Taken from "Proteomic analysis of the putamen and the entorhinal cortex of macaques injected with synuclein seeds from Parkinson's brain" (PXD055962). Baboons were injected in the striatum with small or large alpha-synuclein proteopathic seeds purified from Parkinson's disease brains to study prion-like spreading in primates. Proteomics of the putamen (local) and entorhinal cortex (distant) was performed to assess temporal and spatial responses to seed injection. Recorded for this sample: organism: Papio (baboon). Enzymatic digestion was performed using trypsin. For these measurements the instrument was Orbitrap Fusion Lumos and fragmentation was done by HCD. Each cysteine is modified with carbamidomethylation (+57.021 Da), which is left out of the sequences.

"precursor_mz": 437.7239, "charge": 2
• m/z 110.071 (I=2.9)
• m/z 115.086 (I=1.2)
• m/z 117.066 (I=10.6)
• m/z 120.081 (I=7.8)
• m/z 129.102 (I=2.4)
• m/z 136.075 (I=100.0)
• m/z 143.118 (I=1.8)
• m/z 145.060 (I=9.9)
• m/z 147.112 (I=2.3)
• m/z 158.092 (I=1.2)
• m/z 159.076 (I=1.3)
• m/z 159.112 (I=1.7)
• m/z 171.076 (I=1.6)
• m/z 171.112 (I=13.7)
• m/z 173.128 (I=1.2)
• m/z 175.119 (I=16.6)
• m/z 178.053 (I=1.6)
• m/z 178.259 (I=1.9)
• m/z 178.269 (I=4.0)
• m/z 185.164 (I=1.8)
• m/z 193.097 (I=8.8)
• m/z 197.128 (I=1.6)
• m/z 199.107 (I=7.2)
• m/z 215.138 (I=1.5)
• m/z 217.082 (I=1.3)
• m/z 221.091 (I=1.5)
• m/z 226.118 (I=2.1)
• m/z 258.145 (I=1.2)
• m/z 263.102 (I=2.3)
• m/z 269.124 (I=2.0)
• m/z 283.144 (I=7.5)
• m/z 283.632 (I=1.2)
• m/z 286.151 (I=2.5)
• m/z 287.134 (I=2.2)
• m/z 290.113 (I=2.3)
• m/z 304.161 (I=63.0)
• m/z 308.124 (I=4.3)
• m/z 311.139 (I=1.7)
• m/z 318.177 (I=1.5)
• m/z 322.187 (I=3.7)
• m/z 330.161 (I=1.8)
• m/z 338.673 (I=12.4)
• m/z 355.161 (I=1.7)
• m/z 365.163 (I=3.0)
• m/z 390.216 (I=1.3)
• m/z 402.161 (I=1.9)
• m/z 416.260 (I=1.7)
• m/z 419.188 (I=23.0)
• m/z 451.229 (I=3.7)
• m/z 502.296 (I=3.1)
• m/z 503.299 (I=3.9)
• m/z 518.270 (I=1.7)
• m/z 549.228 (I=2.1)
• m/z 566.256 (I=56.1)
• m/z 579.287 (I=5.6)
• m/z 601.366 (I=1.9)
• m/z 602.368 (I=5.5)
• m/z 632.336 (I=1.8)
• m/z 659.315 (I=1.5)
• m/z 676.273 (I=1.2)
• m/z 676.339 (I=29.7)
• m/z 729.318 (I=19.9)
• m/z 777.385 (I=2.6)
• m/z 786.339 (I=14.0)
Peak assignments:
- y1 +R, 175.119
- y2 +F, 322.187
- y3 +E, 451.229
- y4 +Q, 579.287
- y5 +P, 676.339
- y5^2, 338.673
- y6 +T, 777.385
- b2 +PT, 199.107
- y1-17, 158.092
- y5-17, 659.315
- y5-17^2, 330.161
- a2, 171.112
- PQE internal, 355.161
- immonium F, 120.081
Match: PTPQEFR (confidence 99%)
Molecular formula: C39H59N11O12
Error: -1.4 ppm
Share of listed intensity explained: 22%
Protein match: Neural cell adhesion molecule 1 (NCAM1, A0A2I3NI70)
Neutral mass: 873.433 Da